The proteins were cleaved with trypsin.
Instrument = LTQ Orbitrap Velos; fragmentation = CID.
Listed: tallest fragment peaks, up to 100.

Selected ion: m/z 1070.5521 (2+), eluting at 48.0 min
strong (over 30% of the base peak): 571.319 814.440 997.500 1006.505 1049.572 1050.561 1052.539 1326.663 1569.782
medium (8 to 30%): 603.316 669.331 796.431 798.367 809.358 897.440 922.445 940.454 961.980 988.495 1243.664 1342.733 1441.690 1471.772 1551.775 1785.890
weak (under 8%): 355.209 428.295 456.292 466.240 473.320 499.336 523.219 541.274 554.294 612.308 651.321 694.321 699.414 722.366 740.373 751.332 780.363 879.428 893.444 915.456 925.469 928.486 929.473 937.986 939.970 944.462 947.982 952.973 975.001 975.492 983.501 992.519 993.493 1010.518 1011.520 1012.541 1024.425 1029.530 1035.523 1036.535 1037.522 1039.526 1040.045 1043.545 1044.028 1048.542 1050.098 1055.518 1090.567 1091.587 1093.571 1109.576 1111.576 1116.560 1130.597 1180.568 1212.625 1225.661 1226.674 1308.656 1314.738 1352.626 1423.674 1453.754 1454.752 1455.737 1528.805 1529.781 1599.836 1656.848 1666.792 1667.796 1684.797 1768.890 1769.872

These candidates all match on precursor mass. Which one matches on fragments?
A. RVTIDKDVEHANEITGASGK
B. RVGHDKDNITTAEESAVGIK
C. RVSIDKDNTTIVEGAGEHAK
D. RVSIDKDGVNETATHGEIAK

The answer is C.

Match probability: 99%
What each peak is:
- 355.209: y3
- 541.274: y5
- 612.308: y6
- 669.331: y7
- 798.367: y8
- 897.440: y9
- 1010.518: y10
- 1111.576: y11
- 1212.625: y12
- 1326.663: y13
- 1441.690: y14
- 1569.782: y15
- 1684.797: y16
- 456.292: b4
- 571.319: b5
- 699.414: b6
- 814.440: b7
- 928.486: b8
- 1029.530: b9
- 1243.664: b11
- 1342.733: b12
- 1471.772: b13
- 1528.805: b14
- 1599.836: b15
- 1656.848: b16
- 1785.890: b17
- 893.444: b17(2+)
- 961.980: b18(2+)
- 997.500: b19(2+)
- 466.240: y4-18
- 651.321: y7-18
- 780.363: y8-18
- 879.428: y9-18
- 993.493: y10-17
- 1093.571: y11-18
- 1308.656: y13-18
- 1423.674: y14-18
- 1551.775: y15-18
- 1666.792: y16-18
- 1667.796: y16-17
- 983.501: y19-18(2+)
- 554.294: b5-17
- 796.431: b7-18
- 1011.520: b9-18
- 1225.661: b11-18
- 1453.754: b13-18
- 1454.752: b13-17
- 952.973: b18-18(2+)
- 988.495: b19-18(2+)
- 428.295: a4
- 1314.738: a12
- 1226.674: b11-18 isotope